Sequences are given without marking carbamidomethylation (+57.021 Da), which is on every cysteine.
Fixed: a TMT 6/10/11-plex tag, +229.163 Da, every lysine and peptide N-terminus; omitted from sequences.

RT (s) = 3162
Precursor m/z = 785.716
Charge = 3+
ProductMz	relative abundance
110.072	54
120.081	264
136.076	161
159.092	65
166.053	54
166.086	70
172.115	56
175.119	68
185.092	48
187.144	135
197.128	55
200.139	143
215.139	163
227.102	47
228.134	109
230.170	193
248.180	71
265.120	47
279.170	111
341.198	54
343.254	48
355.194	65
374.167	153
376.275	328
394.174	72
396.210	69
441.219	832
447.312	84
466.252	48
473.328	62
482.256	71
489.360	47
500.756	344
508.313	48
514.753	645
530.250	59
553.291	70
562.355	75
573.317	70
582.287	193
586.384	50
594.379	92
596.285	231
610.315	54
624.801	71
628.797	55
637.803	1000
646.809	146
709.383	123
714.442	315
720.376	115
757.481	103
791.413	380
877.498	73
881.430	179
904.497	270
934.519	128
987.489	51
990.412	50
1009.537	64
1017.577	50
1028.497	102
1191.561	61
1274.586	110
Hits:
* DLDFAIIGAGVM[Oxidation]DFDHAM[Oxidation]R [0.90]
Chemical formula: C100[13C]4H160N25[15N]O32S2; Backbone bonds with an ion: 6 of 18; Order taken from the database: D1-F4, G8-D15, H16-M18
Ions assigned: {"immonium H": 110.072, "immonium F": 120.081, "y1+": 175.119, "cleaved tag": 230.170, "y4-CH4SO+": 466.252, "y4+": 530.250, "b4+": 720.376, "b5+": 791.413, "b6+": 904.497, "y8-CH4SO+": 990.412, "b7+": 1017.577}

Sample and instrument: The sample was prepared from Oceanidesulfovibrio marinus. Experimental condition: run type: fraction series; strain: CS1; material: cells. The digestion used trypsin. Data were collected with HCD fragmentation on Q Exactive Plus.